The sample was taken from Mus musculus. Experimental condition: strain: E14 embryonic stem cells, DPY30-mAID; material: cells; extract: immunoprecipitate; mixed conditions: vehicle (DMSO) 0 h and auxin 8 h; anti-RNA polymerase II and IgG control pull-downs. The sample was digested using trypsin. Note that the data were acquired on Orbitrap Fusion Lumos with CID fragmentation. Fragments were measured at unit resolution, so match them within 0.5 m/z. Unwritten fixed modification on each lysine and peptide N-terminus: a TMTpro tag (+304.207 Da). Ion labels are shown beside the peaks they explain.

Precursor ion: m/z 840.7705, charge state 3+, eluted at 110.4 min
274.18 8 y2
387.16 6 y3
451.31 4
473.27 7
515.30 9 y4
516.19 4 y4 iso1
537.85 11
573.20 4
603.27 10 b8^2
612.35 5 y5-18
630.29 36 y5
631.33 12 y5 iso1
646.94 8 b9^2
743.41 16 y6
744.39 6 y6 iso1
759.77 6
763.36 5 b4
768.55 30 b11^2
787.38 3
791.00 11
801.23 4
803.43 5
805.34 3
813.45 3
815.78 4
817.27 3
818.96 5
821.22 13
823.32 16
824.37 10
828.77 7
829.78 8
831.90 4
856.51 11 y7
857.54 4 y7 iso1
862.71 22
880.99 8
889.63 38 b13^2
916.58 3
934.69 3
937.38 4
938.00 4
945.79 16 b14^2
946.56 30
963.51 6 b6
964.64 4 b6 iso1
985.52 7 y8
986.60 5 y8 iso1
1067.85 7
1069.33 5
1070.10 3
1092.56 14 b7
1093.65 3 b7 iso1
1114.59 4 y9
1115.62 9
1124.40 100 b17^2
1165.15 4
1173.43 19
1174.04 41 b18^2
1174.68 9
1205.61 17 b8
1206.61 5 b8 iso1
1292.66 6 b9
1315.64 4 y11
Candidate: DDLDVTELSNEELLDQLVR (secure)
Mods: only the fixed ones
Mass error: -1.2 ppm
Cleavages seen: 14 of 18
Protein match: Lamina-associated polypeptide 2, isoforms alpha/zeta (Tmpo, Q61033)
Residues: 107-125